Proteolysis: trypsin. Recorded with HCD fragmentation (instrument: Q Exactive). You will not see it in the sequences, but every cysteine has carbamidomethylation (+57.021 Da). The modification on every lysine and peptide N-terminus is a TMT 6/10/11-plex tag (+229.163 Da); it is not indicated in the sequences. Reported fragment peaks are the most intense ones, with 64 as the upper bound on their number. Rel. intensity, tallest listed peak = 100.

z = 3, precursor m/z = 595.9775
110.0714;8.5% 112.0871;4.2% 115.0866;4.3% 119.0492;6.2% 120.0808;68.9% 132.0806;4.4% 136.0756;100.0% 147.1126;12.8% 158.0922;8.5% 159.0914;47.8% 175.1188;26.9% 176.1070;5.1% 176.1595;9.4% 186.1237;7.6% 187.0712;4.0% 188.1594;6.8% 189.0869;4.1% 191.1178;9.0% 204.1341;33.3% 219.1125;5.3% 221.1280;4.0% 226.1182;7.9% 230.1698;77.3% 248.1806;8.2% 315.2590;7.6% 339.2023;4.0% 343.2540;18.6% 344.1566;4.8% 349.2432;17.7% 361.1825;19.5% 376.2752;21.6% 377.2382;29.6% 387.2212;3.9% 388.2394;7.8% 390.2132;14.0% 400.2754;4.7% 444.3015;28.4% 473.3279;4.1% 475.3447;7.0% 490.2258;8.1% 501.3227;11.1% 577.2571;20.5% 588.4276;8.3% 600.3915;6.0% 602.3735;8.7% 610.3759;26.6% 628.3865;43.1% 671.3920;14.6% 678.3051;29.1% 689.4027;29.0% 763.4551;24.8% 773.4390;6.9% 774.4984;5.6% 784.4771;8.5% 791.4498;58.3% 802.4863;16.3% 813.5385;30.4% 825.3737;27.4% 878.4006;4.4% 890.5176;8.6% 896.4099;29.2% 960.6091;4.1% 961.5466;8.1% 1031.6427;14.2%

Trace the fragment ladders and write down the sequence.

A precursor at m/z 595.9775 with charge 3+ means a neutral mass of 1784.911 Da.

y series, C-terminal end first, starting from the mass of water plus a proton (19.018):
y1 175.1188: +156.1010 = R
y? 361.1825: +186.0637 = a gap that fits W, or A + D, or E + G (order open)
y? 490.2258: +129.0433 = E
y? 577.2571: +87.0313 = S
y? 678.3051: +101.0480 = T
y? 825.3737: +147.0686 = F
y? 896.4099: +71.0362 = A
Between the last y ion and the whole peptide (MH+): 889.51 = an unassigned stretch

b series (read from the N-terminus; start 1.007, a proton):
b1 343.2540: +342.2467 = L/I with the terminal +229.16
b2 444.3015: +101.0475 = T
b4 628.3865: +184.0850 = a gap that fits P + S (order open)
b5 791.4498: +163.0633 = Y
b6 890.5176: +99.0678 = V
b7 961.5466: +71.0290 = A

Sequence with mass gaps: LT<184.0850>YVAFTSE<186.0637>R. Read L as L or I.

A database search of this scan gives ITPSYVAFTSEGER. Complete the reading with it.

PS accounts for the 184.0850 gap (calc. 184.085).
GE accounts for the 186.0637 gap (calc. 186.064).
The whole peptide comes to 1784.915 Da, against 1784.911 measured.

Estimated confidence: 99%
Peak labels:
immonium R-NH3: 112.0871
immonium F: 120.0808
immonium Y: 136.0756
y1-NH3: 158.0922
y1: 175.1188
EG internal: 187.0712
TS internal: 189.0869
AF-CO internal: 191.1178
AF internal: 219.1125
intact tag: 230.1698
a1: 315.2590
b1: 343.2540
y3-NH3: 344.1566
y3: 361.1825
b2: 444.3015
y4: 490.2258
y5: 577.2571
a4: 600.3915
b4-H2O: 610.3759
b4: 628.3865
y6: 678.3051
a5: 763.4551
b5-H2O: 773.4390
b5: 791.4498
y7: 825.3737
y8-H2O: 878.4006
b6: 890.5176
y8: 896.4099
b7: 961.5466